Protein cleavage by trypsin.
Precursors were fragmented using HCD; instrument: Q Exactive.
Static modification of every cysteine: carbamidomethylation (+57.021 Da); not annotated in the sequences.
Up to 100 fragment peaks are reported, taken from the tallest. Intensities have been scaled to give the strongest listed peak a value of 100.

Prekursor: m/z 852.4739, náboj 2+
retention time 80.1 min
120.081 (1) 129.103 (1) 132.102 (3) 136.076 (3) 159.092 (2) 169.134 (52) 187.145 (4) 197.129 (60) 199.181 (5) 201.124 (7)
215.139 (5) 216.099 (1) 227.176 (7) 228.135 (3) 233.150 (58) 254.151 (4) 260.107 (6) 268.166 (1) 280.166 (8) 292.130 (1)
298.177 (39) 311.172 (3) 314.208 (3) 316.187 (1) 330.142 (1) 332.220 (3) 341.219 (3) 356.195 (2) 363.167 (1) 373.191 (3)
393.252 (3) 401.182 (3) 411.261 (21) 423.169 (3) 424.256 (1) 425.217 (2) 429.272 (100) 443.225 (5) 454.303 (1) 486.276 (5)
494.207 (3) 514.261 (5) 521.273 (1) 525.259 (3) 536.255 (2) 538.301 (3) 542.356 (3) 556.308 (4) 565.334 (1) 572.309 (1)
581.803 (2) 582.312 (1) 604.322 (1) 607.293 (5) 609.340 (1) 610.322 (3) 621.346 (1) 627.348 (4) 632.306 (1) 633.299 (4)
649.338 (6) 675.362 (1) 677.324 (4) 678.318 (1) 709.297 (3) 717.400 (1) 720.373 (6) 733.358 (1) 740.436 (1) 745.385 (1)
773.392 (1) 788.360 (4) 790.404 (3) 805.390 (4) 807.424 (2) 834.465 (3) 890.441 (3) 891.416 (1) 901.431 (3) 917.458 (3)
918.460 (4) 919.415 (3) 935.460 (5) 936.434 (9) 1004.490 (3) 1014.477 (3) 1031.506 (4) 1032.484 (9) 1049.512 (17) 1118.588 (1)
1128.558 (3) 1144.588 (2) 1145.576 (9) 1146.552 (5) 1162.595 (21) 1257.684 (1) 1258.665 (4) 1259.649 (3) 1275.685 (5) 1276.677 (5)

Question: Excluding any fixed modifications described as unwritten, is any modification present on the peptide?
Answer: Nope.

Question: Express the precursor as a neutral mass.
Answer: Mass (neutral) 1702.933 Da, computed as (m/z − 1.00728) × 2.

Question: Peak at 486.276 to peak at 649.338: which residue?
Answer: With a residue mass of 163.063, tyrosine (Y) matches the gap of 163.062.

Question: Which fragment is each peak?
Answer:
y1+	132.102
y2+	233.150
y3+	332.220
y4+	429.272
y5+	542.356
b2+	227.176
b4+	486.276
b5+	649.338
b6+	720.373
b8+	935.460
b9+	1049.512
b10+	1162.595
b11+	1275.685
y2-H2O+	215.139
y3-H2O+	314.208
y4-H2O+	411.261
b5-NH3+	632.306
b8-H2O+	917.458
b9-H2O+	1031.506
b9-NH3+	1032.484
b10-H2O+	1144.588
b10-NH3+	1145.576
a2+	199.181
a5+	621.346
PV-CO internal	169.134
PV internal	197.129
VT internal	201.124
SQ internal	216.099
NL internal	228.135
MQ internal	260.107
PVT-H2O internal	280.166
QY internal	292.130
PVT internal	298.177
SQN internal	330.142
NLI internal	341.219
QNL internal	356.195
QYA internal	363.167
IMQ internal	373.191
ASQN internal	401.182
MQY internal	423.169
SQNL internal	443.225
MQYA internal	494.207
IMQY internal	536.255
imm(Y)	136.076

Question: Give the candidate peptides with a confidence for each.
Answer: LIMQYASQNLIPVTL, very strong, 99%

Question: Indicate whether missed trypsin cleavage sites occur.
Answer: None were missed.

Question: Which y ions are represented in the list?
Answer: y1, y2, y3, y4 and y5.